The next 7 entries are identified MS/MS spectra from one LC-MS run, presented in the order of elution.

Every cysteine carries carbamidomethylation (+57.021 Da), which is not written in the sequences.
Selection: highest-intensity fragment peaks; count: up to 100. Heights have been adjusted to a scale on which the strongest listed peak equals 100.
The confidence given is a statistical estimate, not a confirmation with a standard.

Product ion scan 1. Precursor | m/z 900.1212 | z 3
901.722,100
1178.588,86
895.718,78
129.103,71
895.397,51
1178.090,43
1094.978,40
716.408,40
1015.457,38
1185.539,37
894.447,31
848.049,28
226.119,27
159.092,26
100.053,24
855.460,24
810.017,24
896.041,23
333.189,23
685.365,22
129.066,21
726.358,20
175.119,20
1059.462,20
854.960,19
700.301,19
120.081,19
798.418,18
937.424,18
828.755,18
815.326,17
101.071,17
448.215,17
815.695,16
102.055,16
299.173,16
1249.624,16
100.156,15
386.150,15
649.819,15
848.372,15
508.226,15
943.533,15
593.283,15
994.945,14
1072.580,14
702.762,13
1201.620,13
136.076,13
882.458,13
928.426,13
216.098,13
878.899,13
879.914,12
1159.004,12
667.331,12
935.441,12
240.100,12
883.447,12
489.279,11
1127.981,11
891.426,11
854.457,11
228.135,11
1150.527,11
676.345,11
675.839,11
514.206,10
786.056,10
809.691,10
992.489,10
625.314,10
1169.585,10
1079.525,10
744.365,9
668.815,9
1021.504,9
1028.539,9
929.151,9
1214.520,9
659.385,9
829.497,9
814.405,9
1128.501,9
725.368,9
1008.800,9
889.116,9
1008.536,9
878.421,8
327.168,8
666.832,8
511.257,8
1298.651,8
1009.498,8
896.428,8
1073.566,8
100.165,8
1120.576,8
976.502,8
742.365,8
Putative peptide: TNKPHESNIVETFEENLGGIGEKR
Probability correct: 0.99
Competing matches: n/a
Molecular formula: C115H184N34O41
Fragment matches: 102.055 = imm(E), 120.081 = imm(F), 175.119 = y1, 216.098 = b2, 228.135 = int. LGG, 327.168 = b3-17, 489.279 = y4, 511.257 = b9^2+, 625.314 = b11^2+, 659.385 = y6, 666.832 = b12-18^2+, 667.331 = b12-17^2+, 675.839 = b12^2+, 676.345 = b12^2+ iso1, 716.408 = y7, 725.368 = y13^2+, 829.497 = y8, 878.421 = b15^2+, 894.447 = precursor-17^3+, 935.441 = b16^2+, 943.533 = y9, 1021.504 = b9, 1072.580 = y10, 1120.576 = b10, 1169.585 = y21-17^2+, 1178.090 = y21^2+, 1178.588 = y21^2+ iso1, 1201.620 = y11, 1249.624 = b11

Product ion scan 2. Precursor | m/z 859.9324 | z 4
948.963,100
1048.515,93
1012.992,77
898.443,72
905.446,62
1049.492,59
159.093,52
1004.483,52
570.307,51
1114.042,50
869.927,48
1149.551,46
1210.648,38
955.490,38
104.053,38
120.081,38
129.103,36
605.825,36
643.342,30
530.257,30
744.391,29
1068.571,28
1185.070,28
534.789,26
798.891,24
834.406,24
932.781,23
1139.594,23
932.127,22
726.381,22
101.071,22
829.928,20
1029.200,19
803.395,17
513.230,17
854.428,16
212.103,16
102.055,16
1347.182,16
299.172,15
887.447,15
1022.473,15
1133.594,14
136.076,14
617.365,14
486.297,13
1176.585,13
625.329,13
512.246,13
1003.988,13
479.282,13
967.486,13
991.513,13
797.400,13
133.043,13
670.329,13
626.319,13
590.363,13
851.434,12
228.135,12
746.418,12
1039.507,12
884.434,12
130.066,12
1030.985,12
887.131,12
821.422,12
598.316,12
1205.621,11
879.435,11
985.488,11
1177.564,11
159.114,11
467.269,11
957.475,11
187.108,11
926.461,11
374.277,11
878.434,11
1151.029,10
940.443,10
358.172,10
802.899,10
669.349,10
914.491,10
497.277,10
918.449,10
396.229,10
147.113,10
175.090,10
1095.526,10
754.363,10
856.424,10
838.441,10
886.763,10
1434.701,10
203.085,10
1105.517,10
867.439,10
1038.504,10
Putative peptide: ATGSNVITPGGLAAMAQSAAAYNADCKLDQDKVK
Probability correct: 0.99
Competing matches: n/a
Molecular formula: C144H238N42O51S2
Fragment matches: 101.071 = imm(Q), 104.053 = imm(M), 129.103 = y1-18, 133.043 = imm(C(cam)), 136.076 = imm(Y), 147.113 = y1, 175.090 = int. AM-28, 203.085 = int. AM, 212.103 = b3-18, 228.135 = int. GGL, 299.172 = int. GGLA, 358.172 = int. GSNV, 374.277 = y3, 512.246 = b6-18, 513.230 = b6-17, 530.257 = b6, 617.365 = y5, 625.329 = b7-18, 626.319 = b7-17, 643.342 = b7, 726.381 = b8-18, 744.391 = b8, 798.891 = y13^2+, 834.406 = y14^2+, 869.927 = y15^2+, 898.443 = y26^3+, 905.446 = y16^2+, 932.127 = y27^3+, 940.443 = y17-17^2+, 948.963 = y17^2+, 955.490 = b11, 1003.988 = y18-18^2+, 1004.483 = y18-17^2+, 1012.992 = y18^2+, 1039.507 = y19-18^2+, 1048.515 = y19^2+, 1068.571 = b12, 1105.517 = y20-17^2+, 1114.042 = y20^2+, 1133.594 = y9, 1149.551 = y21^2+, 1185.070 = y22^2+, 1210.648 = b14

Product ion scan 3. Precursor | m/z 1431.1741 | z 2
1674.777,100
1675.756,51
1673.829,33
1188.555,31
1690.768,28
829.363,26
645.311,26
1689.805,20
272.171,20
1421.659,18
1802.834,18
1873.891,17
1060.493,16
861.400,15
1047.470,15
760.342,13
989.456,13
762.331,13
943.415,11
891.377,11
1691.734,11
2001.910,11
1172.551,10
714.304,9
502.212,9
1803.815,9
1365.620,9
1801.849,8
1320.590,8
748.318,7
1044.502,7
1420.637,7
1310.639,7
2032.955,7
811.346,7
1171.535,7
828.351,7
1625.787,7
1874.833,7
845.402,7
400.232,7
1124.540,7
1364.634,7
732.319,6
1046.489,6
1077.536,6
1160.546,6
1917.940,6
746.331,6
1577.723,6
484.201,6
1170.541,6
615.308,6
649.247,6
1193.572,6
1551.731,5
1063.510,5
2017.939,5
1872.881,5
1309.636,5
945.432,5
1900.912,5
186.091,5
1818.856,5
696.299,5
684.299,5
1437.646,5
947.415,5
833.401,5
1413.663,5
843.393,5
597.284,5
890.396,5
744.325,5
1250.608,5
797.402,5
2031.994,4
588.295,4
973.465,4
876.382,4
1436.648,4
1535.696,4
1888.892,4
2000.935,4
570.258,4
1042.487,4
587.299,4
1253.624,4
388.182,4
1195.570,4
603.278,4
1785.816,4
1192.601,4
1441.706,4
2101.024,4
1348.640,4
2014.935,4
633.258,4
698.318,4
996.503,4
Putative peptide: ISGEDLM(+15.99)VQAQPGVTCLGVMNGGMQPR
Probability correct: 0.99
Competing matches: n/a
Molecular formula: C117H197N35O40S4
Fragment matches: 272.171 = y2, 400.232 = y3, 484.201 = b5-18, 502.212 = b5, 587.299 = a6, 588.295 = y5, 597.284 = b6-18, 615.308 = b6, 645.311 = y6, 744.325 = b7-18, 762.331 = b7, 797.402 = b8-64, 833.401 = a8, 843.393 = b8-18, 861.400 = b8, 890.396 = y8, 989.456 = b9, 996.503 = b10-64, 1042.487 = b10-18, 1046.489 = y10, 1060.493 = b10, 1170.541 = b11-18, 1171.535 = b11-17, 1188.555 = b11, 1365.620 = y26-18^2+, 1420.637 = y13, 1441.706 = b14, 1801.849 = y17, 1872.881 = b18, 2000.935 = y19

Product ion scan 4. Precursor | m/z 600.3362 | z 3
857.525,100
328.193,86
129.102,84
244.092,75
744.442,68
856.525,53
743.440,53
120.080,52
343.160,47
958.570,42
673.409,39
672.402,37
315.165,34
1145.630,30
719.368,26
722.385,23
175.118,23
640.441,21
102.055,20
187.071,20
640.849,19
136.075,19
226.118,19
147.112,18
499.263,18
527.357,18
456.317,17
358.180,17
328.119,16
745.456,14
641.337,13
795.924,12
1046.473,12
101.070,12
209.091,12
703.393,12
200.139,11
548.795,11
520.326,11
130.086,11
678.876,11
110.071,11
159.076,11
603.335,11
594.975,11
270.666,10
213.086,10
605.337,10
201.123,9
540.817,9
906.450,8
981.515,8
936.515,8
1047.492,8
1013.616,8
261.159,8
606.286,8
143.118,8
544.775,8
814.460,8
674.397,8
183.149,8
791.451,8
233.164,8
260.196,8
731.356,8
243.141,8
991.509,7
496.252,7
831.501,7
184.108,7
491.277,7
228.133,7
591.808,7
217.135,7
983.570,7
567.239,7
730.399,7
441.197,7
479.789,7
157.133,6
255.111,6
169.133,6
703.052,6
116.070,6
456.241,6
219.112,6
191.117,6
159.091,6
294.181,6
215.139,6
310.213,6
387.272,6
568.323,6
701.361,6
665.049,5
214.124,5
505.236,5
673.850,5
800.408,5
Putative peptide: GGFKDTLPDDLLAPVLK
Probability correct: 0.90
Competing matches: n/a
Molecular formula: C83H135N19O25
Fragment matches: 120.080 = imm(F), 129.102 = y1-18, 130.086 = y1-17, 147.112 = y1, 260.196 = y2, 456.317 = y4, 505.236 = b5, 527.357 = y5, 540.817 = y10^2+, 606.286 = b6, 640.441 = y6, 701.361 = b7-18, 719.368 = b7, 983.570 = y9, 1046.473 = b10

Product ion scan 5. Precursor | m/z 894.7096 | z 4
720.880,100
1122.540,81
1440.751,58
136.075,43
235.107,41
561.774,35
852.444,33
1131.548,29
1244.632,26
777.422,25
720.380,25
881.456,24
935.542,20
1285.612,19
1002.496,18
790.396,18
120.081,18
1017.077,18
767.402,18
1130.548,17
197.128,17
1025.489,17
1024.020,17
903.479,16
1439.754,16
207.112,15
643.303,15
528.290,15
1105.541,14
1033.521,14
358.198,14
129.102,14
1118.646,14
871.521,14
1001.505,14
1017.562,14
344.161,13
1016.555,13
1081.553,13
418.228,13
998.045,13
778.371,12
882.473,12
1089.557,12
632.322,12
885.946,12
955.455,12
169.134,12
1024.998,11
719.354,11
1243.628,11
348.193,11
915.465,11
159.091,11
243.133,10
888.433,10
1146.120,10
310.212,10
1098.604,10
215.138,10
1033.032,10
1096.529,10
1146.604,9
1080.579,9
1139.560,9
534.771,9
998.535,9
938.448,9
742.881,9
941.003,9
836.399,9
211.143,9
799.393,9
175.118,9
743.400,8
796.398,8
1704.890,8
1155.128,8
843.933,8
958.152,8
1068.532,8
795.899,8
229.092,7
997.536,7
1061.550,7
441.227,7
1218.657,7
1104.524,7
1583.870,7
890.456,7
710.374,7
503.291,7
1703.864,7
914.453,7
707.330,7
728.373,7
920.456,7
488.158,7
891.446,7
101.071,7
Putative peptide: NNDPSLQGNRLGPVQLPYTLLYPSSEEGLTFR
Probability correct: 0.90
Competing matches: n/a
Molecular formula: C159H247N43O51
Fragment matches: 101.071 = imm(Q), 120.081 = imm(F), 136.075 = imm(Y), 175.118 = y1, 229.092 = b2, 561.774 = y10^2+, 643.303 = y11^2+, 795.899 = b15^2+, 796.398 = b15^2+ iso1, 843.933 = b16-17^2+, 852.444 = b16^2+, 888.433 = y15^2+, 890.456 = precursor-17^4+, 920.456 = y8-18, 938.448 = y8, 1024.020 = b19-18^2+, 1025.489 = y9, 1033.032 = b19^2+, 1080.579 = b20-18^2+, 1089.557 = b20^2+, 1096.529 = b10, 1104.524 = y10-18, 1122.540 = y10, 1146.120 = b21^2+, 1146.604 = y20-18^2+, 1218.657 = b22-18^2+, 1285.612 = y11, 1703.864 = b16
Apparently also in the isolation window: AYLPVIESFGFSSTLR/2 at m/z 893.97, with 235.107 = b2, 348.193 = b3, 767.402 = y7, 1001.505 = y9, 1130.548 = y10, 1243.628 = y11, 1439.754 = y13

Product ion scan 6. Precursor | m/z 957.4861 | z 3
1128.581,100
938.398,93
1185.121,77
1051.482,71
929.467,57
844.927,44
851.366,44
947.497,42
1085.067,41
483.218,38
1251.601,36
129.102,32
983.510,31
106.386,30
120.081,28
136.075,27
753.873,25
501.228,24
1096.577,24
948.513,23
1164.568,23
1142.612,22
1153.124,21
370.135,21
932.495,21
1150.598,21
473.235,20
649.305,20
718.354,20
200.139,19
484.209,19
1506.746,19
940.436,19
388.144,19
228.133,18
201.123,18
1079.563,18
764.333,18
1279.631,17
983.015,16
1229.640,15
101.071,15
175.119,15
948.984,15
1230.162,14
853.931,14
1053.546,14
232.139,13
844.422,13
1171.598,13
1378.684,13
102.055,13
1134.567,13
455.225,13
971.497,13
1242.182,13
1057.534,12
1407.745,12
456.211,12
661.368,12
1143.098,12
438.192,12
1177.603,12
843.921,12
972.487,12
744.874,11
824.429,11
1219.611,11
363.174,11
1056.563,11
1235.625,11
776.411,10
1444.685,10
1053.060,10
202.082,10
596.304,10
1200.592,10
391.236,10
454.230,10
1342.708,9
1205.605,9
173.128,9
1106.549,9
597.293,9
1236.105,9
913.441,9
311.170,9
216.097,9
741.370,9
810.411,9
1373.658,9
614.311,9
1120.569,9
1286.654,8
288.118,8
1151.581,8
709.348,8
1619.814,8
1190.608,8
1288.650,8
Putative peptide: EGTIAAEDILHDIGAISIISSDSQAMGR
Probability correct: 0.99
Competing matches: n/a
Molecular formula: C120H200N34O45S
Fragment matches: 101.071 = imm(Q), 102.055 = a1, 175.119 = y1, 232.139 = y2, 288.118 = b3, 363.174 = y3, 454.230 = b5-18, 649.305 = y6, 709.348 = b14-18^2+, 718.354 = b14^2+, 744.874 = b15-18^2+, 753.873 = b15^2+, 764.333 = y7, 810.411 = b16^2+, 844.927 = b17-18^2+, 851.366 = y8, 853.931 = b17^2+, 929.467 = y18^2+, 938.398 = y9, 1051.482 = y10, 1164.568 = y11, 1235.625 = y24^2+, 1251.601 = y12, 1378.684 = b13, 1506.746 = b15, 1619.814 = b16

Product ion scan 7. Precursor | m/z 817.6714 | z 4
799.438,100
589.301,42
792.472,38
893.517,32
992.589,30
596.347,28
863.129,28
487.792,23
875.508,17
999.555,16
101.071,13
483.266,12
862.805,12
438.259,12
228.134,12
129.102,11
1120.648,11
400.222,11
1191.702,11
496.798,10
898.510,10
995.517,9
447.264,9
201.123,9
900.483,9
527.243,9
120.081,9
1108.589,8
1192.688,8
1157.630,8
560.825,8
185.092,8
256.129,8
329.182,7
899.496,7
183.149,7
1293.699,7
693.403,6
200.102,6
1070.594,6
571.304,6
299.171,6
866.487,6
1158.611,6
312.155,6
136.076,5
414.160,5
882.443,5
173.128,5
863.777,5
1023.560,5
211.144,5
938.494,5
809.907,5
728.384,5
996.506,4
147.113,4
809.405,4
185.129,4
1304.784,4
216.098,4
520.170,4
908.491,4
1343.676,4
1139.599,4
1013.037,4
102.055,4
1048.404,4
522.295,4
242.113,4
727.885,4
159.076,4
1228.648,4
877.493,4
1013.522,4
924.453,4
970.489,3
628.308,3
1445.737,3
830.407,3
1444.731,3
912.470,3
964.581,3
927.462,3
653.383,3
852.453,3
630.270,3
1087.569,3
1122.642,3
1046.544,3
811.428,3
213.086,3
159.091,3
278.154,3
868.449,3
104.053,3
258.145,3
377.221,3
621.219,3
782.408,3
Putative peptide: (+42.01)-AAAARPLVTVQALDSDMATDASATVPIPDVMK
Probability correct: 0.99
Competing matches: n/a
Molecular formula: C140H235N37O48S2
Fragment matches: 101.071 = imm(Q), 104.053 = imm(M), 129.102 = y1-18, 147.113 = y1, 159.076 = int. AS, 173.128 = int. VT-28, 183.149 = int. PL-28, 185.092 = b2, 185.129 = int. AL, 200.102 = int. QA, 201.123 = int. VT, 211.144 = int. PL, 213.086 = int. PD, 228.134 = a3, 256.129 = b3, 278.154 = y2, 299.171 = int. VQA, 312.155 = int. PDV, 329.182 = int. TVQ, 377.221 = y3, 400.222 = y7^2+, 438.259 = b9-18^2+, 447.264 = b9^2+, 483.266 = b5, 487.792 = b10-18^2+, 496.798 = b10^2+, 522.295 = int. PIPDV, 560.825 = b11^2+, 589.301 = y5, 596.347 = b12^2+, 693.403 = b7, 782.408 = y7-17, 792.472 = b8, 799.438 = y7, 811.428 = b16^2+, 875.508 = b9-18, 893.517 = b9, 898.510 = y8, 912.470 = b18^2+, 992.589 = b10, 999.555 = y9, 1070.594 = y10, 1120.648 = b11, 1157.630 = y11, 1228.648 = y12, 1343.676 = y13, 1444.731 = y14, 1445.737 = y14 iso1

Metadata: Conditions of this sample: material: tempeh; extract: SDS lysate, S-Trap tryptic peptides. Digestion of the proteins employed trypsin. Acquisition details: instrument Orbitrap Exploris 480, fragmentation HCD.